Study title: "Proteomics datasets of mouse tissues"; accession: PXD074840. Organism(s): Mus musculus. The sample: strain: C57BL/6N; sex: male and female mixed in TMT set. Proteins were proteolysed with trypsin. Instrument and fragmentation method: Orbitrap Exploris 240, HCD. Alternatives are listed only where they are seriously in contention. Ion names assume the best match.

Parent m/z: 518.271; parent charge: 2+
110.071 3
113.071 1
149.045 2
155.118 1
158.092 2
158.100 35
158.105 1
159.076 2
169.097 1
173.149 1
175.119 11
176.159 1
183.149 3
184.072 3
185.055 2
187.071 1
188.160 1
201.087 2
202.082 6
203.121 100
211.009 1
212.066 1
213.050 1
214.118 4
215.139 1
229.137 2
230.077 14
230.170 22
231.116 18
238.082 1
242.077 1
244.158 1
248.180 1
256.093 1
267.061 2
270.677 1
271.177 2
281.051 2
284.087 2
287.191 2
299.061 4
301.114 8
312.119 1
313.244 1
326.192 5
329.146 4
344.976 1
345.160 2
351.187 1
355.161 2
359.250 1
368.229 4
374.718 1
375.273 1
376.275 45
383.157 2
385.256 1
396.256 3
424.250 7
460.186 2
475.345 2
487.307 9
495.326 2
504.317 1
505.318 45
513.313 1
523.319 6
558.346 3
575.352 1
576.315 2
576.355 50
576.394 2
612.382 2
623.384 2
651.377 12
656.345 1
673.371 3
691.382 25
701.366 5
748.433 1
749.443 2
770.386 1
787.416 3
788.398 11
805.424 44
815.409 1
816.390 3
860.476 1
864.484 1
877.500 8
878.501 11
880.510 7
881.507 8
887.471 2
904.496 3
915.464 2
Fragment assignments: 376.275: y1, 505.318: y2, 576.355: y3, 691.382: y4, 805.424: y5, 904.496: y6, 231.116: b2, 345.160: b3, 460.186: b4, 359.250: y1-NH3, 487.307: y2-H2O, 558.346: y3-H2O, 673.371: y4-H2O, 787.416: y5-H2O, 788.398: y5-NH3, 887.471: y6-NH3, 203.121: a2, 159.076: int. DA-CO, 187.071: int. DA, 201.087: int. AE, 202.082: int. ND-CO, 214.118: int. VN, 230.077: int. ND, 301.114: int. NDA, 329.146: int. VND, 230.170: intact tag
Likeliest peptide: MVNDAEK[TMT6plex]
P(correct): 0.99
Competing matches: -
Monoisotopic mass: 1034.5269 Da
Share of listed intensity explained: 66%
Bonds covered: 6 of 6
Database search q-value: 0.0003
Protein: Endoplasmic reticulum chaperone BiP (Hspa5, P20029)
Residues: 542-548
Organism: Mus musculus
Neutral mass: 1034.527 Da